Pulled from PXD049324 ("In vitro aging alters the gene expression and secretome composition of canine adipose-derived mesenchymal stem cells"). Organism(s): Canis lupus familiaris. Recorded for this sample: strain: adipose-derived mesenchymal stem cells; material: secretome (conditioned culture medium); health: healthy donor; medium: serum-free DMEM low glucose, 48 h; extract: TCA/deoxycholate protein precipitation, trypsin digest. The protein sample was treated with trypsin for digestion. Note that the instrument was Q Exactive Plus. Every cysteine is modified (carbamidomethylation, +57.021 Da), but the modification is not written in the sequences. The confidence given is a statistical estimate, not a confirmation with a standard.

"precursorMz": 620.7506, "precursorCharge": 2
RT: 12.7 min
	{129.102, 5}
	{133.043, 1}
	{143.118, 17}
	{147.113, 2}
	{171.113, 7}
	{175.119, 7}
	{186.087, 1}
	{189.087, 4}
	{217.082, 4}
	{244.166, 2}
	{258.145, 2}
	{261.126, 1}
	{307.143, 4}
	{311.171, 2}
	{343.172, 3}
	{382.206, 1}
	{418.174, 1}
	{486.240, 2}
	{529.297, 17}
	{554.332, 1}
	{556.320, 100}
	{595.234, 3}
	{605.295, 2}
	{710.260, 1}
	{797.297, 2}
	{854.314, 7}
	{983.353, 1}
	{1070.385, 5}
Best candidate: AVSEGSDCQCK (99%)
Mods: only the fixed ones
Precursor error: +0.5 ppm
Explained intensity: 29%
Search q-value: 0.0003
Measured neutral mass: 1239.487 Da
Peak assignments:
	{129.102, 5} <y1-18>
	{133.043, 1} <imm. C(cam)>
	{143.118, 17} <a2>
	{147.113, 2} <y1>
	{171.113, 7} <b2>
	{175.119, 7} <?>
	{186.087, 1} <?>
	{189.087, 4} <?>
	{217.082, 4} <?>
	{244.166, 2} <?>
	{258.145, 2} <b3>
	{261.126, 1} <?>
	{307.143, 4} <y2>
	{311.171, 2} <?>
	{343.172, 3} <?>
	{382.206, 1} <?>
	{418.174, 1} <y3-17>
	{486.240, 2} <?>
	{529.297, 17} <?>
	{554.332, 1} <?>
	{556.320, 100} <?>
	{595.234, 3} <y4>
	{605.295, 2} <?>
	{710.260, 1} <y5>
	{797.297, 2} <y6>
	{854.314, 7} <y7>
	{983.353, 1} <y8>
	{1070.385, 5} <y9>